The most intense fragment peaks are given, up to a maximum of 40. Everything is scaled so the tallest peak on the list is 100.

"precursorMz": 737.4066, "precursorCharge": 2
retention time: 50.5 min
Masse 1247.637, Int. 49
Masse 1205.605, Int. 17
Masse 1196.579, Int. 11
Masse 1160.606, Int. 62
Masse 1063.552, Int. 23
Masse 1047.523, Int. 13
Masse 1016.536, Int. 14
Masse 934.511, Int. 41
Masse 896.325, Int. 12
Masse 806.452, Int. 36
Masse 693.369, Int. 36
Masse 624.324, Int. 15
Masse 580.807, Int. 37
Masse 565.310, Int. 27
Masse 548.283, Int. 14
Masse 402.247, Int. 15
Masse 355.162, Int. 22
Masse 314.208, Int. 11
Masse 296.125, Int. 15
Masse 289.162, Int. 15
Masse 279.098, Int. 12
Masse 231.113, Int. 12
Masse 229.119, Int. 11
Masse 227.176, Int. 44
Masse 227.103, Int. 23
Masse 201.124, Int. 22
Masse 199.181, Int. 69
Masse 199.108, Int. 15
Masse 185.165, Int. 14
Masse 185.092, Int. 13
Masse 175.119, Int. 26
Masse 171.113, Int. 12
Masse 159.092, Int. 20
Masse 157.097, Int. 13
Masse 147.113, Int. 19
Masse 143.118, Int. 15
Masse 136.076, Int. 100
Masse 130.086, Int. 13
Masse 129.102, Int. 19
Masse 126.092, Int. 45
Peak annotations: 175.119 (y1 +R), 289.162 (y2 +N), 402.247 (y3 +L), 565.310 (y4 +Y), 693.369 (y5 +Q), 806.452 (y6 +L), 934.511 (y7 +Q), 1063.552 (y8 +E), 1160.606 (y9 +P), 580.807 (y9^2), 1247.637 (y10 +S), 624.324 (y10^2), 227.176 (b2 +LL), 314.208 (b3 +S), 548.283 (y4-NH3), 199.181 (a2), 157.097 (int SP-CO), 185.092 (int SP), 199.108 (int PE-CO), 201.124 (int LS), 227.103 (int PE), 355.162 (int PEQ), 136.076 (Imm-Y)
Rank 1: LLSPEQLQYLNR, very high
Modifications: none
Formula: C66H108N18O20
Precursor mass error: -0.1 ppm
Bond coverage: 10 of 11
Observed mass: 1472.799 Da
Order not fixed by the main ion series: none

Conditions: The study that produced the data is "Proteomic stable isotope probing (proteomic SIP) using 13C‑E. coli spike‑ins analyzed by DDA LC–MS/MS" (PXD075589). Sample details: organism: mouse gut microbiome with Escherichia coli spike-in; material: feces peptides spiked with E. coli peptides; treatment: 13C-labeled E. coli peptide spike-in; dose: 2 atom% 13C. Enzyme: trypsin. The instrument was Orbitrap Fusion, and the fragmentation method was HCD.